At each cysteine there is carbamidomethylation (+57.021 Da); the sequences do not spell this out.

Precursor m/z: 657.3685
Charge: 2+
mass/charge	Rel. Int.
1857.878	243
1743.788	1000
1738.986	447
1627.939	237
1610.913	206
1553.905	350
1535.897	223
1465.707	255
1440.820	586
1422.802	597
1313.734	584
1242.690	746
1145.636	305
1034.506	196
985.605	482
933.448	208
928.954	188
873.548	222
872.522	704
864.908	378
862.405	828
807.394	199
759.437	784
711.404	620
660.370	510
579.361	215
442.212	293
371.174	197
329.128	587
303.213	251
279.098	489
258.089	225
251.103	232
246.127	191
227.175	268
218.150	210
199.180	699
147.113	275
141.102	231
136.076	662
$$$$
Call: APCILVNSAGIAK (prob. 0.99)
From protein: (3R)-3-hydroxyacyl-CoA dehydrogenase (NEMVEDRAFT_v1g241360, A7RXH2)
Position in protein: 90-102
Measured neutral mass: 1312.722 Da
Residues whose order the peaks leave open: N7-I11
Fragment matches: 759.437 (y8) | 1242.690 (y12) | 872.522 (y9) | 329.128 (b3) | 1313.734 (p) | 660.370 (y7) | 985.605 (y10) | 1145.636 (y11) | 442.212 (b4) | 147.113 (y1) | 141.102 (a2) | 218.150 (y2) | 371.174 (int. PCI)

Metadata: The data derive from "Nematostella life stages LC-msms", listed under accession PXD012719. The biological material was derived from Nematostella vectensis. Protease for the digest: trypsin. Acquisition was done on Q Exactive. These are deconvoluted peaks, so an ion of higher charge, the precursor included, can appear at its 1+ m/z.